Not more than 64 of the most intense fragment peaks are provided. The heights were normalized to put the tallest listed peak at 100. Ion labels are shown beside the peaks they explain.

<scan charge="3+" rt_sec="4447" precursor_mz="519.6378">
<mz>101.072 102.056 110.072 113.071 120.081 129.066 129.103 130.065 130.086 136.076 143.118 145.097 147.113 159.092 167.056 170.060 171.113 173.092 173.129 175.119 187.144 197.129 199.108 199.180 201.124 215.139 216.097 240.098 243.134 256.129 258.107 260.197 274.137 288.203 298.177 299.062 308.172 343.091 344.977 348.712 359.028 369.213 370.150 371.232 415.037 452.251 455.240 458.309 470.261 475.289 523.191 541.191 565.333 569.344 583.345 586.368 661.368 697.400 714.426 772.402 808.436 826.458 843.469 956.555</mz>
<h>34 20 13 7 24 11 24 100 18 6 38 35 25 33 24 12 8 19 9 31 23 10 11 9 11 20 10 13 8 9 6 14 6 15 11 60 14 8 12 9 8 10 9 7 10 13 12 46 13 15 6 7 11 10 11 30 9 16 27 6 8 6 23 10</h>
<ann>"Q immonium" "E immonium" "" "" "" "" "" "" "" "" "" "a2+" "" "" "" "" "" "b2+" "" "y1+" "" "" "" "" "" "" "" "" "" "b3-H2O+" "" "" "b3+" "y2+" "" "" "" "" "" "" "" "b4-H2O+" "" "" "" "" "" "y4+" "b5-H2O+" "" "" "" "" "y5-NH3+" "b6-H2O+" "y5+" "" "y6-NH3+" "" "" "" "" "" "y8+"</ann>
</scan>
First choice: TATLTLLEQQGLIR
Probability correct: 99%
Modified residues: none; Molecular formula: C68H121N19O22; Backbone bonds with an ion: 7 of 13; From protein: Phosphoenolpyruvate carboxykinase [GTP], mitochondrial (PCK2, Q16822); Position in protein: 71-84

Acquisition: The sample was prepared from Homo sapiens. Experimental condition: material: liver tissue; method: LC-MS/MS, Q Exactive HF. MS/MS fragmentation: HCD.